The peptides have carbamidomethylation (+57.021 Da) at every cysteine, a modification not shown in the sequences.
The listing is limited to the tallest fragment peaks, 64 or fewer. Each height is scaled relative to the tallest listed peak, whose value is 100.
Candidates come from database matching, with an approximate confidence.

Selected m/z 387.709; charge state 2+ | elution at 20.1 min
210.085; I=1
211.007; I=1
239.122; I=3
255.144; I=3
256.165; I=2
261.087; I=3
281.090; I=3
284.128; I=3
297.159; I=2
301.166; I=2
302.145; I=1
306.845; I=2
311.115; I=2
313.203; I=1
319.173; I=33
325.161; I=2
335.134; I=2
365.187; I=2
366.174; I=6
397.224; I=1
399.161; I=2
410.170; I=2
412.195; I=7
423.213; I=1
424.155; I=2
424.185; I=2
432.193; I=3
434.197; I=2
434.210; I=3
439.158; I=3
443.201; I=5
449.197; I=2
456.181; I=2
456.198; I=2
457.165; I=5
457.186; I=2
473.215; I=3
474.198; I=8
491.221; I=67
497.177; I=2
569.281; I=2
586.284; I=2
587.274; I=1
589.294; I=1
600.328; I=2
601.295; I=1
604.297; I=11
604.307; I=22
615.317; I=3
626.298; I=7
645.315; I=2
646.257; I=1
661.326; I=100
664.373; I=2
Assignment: LGLGDGSR
Estimated confidence: confident, 99%
Competing matches: none found
Mods: none
Elemental formula: C31H55N11O12
Share of listed intensity explained: 67%
Bond coverage: 5 of 7
Protein: 3-mercaptopyruvate sulfurtransferase (CCNA_01492, A0A0H3C879)
Stretches of unproven order: G6-R8
Ion assignments:
- 301.166: y3-H2O
- 302.145: y3-NH3
- 319.173: y3
- 434.197: y4
- 473.215: y5-H2O
- 474.198: y5-NH3
- 491.221: y5
- 587.274: y6-NH3
- 604.307: y6
- 661.326: y7

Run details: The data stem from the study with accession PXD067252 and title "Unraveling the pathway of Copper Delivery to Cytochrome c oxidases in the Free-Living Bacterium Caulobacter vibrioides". Sample from Caulobacter vibrioides NA1000. Recorded for this sample: strain: NA1000; material: whole cells. The sample was digested using trypsin. What were the spectra measured on? timsTOF Pro.